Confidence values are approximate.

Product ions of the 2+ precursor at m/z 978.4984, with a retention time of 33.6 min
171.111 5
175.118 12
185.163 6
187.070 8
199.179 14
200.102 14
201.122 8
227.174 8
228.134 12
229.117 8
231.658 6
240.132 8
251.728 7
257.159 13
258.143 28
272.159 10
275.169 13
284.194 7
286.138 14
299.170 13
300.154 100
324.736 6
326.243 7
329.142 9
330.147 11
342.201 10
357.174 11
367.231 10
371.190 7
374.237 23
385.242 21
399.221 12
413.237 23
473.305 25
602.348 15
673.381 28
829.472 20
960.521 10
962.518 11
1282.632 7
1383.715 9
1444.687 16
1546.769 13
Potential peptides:
  ADLIVASNNNDGVAEVVQK | 0.99
Precursor error: -7.0 ppm; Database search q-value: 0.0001; From protein: Cof-like hydrolase (Fjoh_5042, A5F9S5); Location: 245-263; Precursor neutral mass: 1954.982 Da; Residues the ladder does not order: A1-D2, A6-D11, G12-V13, Q18-K19
Annotated peaks: 300.154 -> b3; 258.143 -> y2-NH3; 673.381 -> y6; 473.305 -> y4; 413.237 -> b4; 374.237 -> y3; 385.242 -> a4; 829.472 -> y8; 1444.687 -> y14; 602.348 -> y5; 199.179 -> internal-LI-CO; 257.159 -> y2-H2O; 275.169 -> y2; 228.134 -> internal-VQ; 399.221 -> internal-VAEV; 357.174 -> internal-GVAE; 342.201 -> internal-DLI; 272.159 -> a3; 229.117 -> internal-DL; 201.122 -> internal-DL-CO; 187.070 -> b2; 227.174 -> internal-LI; 284.194 -> internal-IVA; 326.243 -> internal-LIV; 171.111 -> internal-VA

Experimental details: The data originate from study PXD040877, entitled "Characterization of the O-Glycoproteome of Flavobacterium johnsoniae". The sample material stems from Flavobacterium johnsoniae UW101. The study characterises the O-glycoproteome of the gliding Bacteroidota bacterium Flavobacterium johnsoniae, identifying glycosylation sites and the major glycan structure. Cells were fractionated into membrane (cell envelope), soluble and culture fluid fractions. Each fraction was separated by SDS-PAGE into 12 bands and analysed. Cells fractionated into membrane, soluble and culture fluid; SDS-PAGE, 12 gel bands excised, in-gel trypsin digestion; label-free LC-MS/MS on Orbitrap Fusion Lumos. The sample: strain: UW101; material: soluble fraction; extract: SDS-PAGE gel bands, trypsin digest. Proteolysis: trypsin. The measurements were made on Orbitrap Fusion Lumos.